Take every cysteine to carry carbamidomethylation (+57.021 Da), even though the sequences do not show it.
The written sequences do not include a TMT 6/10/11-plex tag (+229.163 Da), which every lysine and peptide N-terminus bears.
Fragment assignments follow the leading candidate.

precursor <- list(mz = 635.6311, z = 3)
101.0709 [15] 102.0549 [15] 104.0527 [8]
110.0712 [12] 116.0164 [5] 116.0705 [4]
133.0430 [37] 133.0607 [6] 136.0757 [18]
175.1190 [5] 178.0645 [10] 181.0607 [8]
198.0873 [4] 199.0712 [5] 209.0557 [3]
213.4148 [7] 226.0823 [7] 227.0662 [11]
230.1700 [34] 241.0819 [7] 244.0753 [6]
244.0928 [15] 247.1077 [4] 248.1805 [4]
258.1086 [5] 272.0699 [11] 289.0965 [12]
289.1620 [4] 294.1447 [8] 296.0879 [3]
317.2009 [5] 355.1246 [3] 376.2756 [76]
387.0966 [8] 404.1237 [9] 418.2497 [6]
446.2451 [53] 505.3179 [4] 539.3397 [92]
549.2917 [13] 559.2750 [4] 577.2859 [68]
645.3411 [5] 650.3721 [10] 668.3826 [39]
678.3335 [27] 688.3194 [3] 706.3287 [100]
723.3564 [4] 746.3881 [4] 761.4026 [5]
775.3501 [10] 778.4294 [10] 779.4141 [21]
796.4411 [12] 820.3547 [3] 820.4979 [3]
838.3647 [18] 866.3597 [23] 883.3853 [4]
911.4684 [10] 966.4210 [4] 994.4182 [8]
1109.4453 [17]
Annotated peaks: 101.0709 (Q immonium) | 102.0549 (E immonium) | 104.0527 (M immonium) | 133.0430 (C(cam) immonium) | 136.0757 (Y immonium) | 230.1700 (tag ion) | 244.0928 (internal QN(+0.98)) | 258.1086 (internal QE) | 289.0965 (internal CQ) | 317.2009 (b1) | 376.2756 (y1) | 404.1237 (internal CQN(+0.98)) | 418.2497 (a2) | 446.2451 (b2) | 539.3397 (y2) | 549.2917 (a3) | 559.2750 (b3-H2O) | 577.2859 (b3) | 650.3721 (y3-H2O) | 668.3826 (y3) | 678.3335 (a4) | 688.3194 (b4-H2O) | 706.3287 (b4) | 778.4294 (y4-H2O) | 779.4141 (y4-NH3) | 796.4411 (y4) | 838.3647 (a5) | 866.3597 (b5) | 911.4684 (y5) | 966.4210 (a6) | 994.4182 (b6) | 1109.4453 (b7)
Putative peptide: SEMECQN(+0.98)QEYK
Match confidence: 99%
PTMs: deamidation on N7 | Molecular formula: C73[13C]8H127N17[15N]2O29S2 | Monoisotopic mass: 1903.8698 Da | Precursor error: +0.9 ppm | Intensity explained: 81% | Taxon: Homo sapiens | Residues whose order the peaks leave open: none

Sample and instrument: Taxon: Homo sapiens. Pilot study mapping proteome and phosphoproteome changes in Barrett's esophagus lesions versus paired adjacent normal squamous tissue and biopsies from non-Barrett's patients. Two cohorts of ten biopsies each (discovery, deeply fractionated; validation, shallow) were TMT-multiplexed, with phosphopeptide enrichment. The sample: material: esophageal biopsy; multiplexed: Barrett's esophagus, paired adjacent normal and non-Barrett's control biopsies. Proteolysis: trypsin. The spectra were recorded on Q Exactive HF-X. Multiply charged fragments may be listed at their singly charged m/z, since the data were charge-deconvoluted.